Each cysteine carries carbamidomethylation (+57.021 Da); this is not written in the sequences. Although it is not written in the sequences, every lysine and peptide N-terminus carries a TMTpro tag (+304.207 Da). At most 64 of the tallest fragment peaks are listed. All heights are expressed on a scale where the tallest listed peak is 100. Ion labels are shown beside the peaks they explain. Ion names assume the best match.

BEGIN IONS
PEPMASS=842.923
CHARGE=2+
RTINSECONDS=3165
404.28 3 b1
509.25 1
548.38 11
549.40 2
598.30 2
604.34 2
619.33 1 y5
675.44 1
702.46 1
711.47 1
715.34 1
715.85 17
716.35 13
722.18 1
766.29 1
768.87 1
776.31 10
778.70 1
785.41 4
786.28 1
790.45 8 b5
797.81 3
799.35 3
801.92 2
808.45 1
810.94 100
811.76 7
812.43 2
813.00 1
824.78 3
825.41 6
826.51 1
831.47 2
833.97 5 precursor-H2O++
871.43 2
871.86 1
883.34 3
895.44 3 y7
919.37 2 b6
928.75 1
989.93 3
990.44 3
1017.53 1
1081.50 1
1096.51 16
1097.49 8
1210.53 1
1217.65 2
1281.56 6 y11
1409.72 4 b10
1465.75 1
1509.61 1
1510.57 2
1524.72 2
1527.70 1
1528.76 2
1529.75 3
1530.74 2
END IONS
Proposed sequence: VAEADEM[Oxidation]TLETR
How sure: 0.90
Mods: oxidation on M7
Chemical formula: C63[13C]7H118N16[15N]2O27S
Calculated monoisotopic mass: 1683.8310 Da
Cleavages seen: 5 of 11
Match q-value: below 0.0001
From protein: VWFA domain-containing protein (KY5_2810, A0A291Q8F1)
Position in protein: 430-441
Precursor neutral mass: 1683.831 Da

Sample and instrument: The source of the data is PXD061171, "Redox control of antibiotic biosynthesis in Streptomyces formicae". The specimen is from Streptomyces formicae. Sample details: material: whole-cell biomass; medium: SFM agar; time: 5 days growth. Digestion enzyme: trypsin. For these measurements the instrument was Orbitrap Eclipse and fragmentation was done by CID. Low-resolution MS/MS; allow 0.5 m/z on fragment masses.